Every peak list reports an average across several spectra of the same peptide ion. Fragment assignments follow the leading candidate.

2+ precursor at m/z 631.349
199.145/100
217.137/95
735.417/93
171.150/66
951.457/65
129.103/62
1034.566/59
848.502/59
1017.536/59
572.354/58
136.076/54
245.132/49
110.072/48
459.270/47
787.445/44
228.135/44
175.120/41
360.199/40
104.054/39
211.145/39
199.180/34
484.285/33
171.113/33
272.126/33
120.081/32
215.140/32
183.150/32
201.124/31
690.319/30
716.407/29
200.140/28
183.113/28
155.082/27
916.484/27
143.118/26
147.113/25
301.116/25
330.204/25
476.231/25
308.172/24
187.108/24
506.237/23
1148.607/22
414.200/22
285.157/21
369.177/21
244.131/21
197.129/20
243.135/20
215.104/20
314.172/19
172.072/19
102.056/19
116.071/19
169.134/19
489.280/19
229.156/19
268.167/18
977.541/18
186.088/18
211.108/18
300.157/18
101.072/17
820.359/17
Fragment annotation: 175.120 y1 +R | 360.199 y3 +AN | 459.270 y4 +V | 572.354 y5 +I | 735.417 y6 +Y | 848.502 y7 +L | 977.541 y8 +E | 489.280 y8^2 | 1034.566 y9 +G | 1148.607 y10 +N | 228.135 b2 +IN | 285.157 b3 +G | 414.200 b4 +E | 1017.536 y9-17 | 211.108 b2-17 | 200.140 a2 | 300.157 internal-GEL | 301.116 internal-NGE | 102.056 immonium E | 136.076 immonium Y
Potential peptides: {"INGELYIVANR": 0.99}
Molecular formula: C56H92N16O17
Theoretical neutral mass: 1260.6826 Da
Share of listed intensity explained: 35%
Backbone bonds with an ion: 9 of 10
Protein: Ribosomal RNA large subunit methyltransferase G (rlmG, P42596)
Taxon: Escherichia coli
Residues the ladder does not order: A9-N10

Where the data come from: Sample: Escherichia coli. Fragmentation = HCD.